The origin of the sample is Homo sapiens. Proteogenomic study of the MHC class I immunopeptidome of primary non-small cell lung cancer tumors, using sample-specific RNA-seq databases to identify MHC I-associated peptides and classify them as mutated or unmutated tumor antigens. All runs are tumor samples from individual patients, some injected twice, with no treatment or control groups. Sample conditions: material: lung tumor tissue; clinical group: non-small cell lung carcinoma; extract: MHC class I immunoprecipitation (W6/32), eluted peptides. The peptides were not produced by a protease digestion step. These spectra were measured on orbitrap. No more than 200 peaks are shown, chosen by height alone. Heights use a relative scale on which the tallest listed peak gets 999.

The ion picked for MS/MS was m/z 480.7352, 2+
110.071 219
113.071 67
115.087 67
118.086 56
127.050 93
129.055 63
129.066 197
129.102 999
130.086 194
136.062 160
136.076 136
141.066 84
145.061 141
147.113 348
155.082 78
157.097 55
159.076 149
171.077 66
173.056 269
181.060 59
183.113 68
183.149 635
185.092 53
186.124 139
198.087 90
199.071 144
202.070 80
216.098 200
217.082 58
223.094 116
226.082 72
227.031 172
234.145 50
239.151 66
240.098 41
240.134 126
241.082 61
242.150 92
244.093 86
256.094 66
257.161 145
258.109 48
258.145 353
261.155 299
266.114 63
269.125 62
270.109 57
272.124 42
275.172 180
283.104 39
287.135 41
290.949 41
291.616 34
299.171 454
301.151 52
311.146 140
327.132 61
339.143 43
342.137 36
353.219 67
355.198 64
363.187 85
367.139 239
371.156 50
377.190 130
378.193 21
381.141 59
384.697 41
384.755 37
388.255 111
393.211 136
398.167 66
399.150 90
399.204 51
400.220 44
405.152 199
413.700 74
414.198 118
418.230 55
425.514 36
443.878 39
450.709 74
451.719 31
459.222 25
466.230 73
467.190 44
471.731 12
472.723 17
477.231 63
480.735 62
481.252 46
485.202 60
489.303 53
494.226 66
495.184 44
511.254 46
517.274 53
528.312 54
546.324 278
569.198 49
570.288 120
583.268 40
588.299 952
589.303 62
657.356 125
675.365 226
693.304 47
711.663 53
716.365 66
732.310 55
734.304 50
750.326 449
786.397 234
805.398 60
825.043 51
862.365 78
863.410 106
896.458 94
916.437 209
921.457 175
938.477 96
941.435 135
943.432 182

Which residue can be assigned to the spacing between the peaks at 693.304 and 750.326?
A difference of 57.022 is observed; it matches glycine (G), residue mass 57.021.

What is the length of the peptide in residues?
9 residues in total.

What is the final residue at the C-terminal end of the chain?
Lysine (K)

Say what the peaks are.
147.113: y1+
363.187: y3+
477.231: y4+
693.304: y6+
750.326: y7+
863.410: y8+
355.198: b4+
129.102: y1-H2O+
130.086: y1-NH3+
258.145: y2-H2O+
459.222: y4-H2O+
732.310: y7-H2O+
466.230: b5-H2O+
183.149: a2+
471.731: parent-H2O++
480.735: parent++

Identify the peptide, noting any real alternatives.
PIGSENSEK
Conf.: confident
Probable second peptide in the scan: ASQEGTIQK, 2+, precursor 481.25. Ions: b2+ 159.076, y2+ 275.172, b3+ 287.135, y3+ 388.255, y4+ 489.303, y5+ 546.324, y6+ 675.365